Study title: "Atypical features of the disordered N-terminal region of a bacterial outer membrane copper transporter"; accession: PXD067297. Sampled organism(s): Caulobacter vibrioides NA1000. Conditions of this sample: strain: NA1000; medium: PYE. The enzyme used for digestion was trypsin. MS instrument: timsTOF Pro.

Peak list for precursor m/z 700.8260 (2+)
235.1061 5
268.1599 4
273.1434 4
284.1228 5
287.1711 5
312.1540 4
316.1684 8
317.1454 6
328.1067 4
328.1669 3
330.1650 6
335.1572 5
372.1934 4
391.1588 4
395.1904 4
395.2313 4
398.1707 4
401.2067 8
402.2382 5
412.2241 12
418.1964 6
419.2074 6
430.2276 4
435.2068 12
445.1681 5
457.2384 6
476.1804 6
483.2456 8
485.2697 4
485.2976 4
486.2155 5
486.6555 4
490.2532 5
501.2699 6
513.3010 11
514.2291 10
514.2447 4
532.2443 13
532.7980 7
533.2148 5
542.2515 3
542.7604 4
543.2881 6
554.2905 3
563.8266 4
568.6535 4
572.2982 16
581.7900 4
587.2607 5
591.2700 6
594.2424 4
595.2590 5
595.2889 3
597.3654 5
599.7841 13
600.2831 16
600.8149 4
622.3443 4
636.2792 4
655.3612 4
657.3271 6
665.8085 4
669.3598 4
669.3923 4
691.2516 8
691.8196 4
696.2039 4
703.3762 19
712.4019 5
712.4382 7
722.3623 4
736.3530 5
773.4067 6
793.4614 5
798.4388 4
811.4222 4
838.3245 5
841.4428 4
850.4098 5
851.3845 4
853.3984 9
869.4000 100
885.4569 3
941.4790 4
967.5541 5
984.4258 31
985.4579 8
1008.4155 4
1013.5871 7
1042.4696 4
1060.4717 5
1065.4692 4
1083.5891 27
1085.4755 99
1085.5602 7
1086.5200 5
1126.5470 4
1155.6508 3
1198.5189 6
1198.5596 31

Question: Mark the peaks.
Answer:
395.2313 → y3
657.3271 → y5
869.4000 → y7
435.2068 → y7(2+)
984.4258 → y8
1085.4755 → y9
1198.5596 → y10
599.7841 → y10(2+)
316.1684 → b3
532.2443 → b5
851.3845 → y7-18
591.2700 → y10-17(2+)
514.2291 → b5-18
691.8196 → precursor-18(2+)
312.1540 → int ITD-18
330.1650 → int ITD
600.2831 → y10(2+) 13C

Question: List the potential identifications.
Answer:
- AMITDPDDFFTK: very strong, 99%

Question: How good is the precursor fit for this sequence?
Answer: Expected m/z 700.8238; deviation +3.2 ppm.

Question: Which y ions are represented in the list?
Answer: y3, y5, y7, y8, y9 and y10.